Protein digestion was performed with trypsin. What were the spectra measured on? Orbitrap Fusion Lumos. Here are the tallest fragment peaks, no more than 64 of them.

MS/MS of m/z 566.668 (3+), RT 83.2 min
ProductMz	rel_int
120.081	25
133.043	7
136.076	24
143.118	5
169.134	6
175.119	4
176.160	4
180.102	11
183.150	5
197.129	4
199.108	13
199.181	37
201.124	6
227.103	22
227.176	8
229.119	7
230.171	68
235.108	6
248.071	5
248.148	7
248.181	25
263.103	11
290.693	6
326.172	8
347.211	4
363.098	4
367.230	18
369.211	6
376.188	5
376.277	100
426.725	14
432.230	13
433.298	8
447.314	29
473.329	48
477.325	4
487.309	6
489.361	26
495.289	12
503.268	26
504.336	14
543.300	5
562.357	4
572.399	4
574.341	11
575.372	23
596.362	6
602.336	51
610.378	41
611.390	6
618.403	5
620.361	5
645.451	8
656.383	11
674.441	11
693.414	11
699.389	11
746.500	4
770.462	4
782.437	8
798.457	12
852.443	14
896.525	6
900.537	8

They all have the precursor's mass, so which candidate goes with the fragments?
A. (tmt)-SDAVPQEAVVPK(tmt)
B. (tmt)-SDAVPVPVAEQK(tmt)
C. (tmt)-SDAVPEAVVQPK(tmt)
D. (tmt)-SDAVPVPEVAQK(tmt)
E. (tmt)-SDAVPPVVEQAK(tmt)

Candidate D.

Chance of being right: 99%
Peak annotations: 376.277 y1, 504.336 y2, 575.372 y3, 674.441 y4, 900.537 y6, 432.230 b2, 503.268 b3, 602.336 b4, 699.389 b5, 798.457 b6, 487.309 y2-NH3, 574.341 a4, 770.462 a6, 326.172 int VPE, 230.171 cleaved tag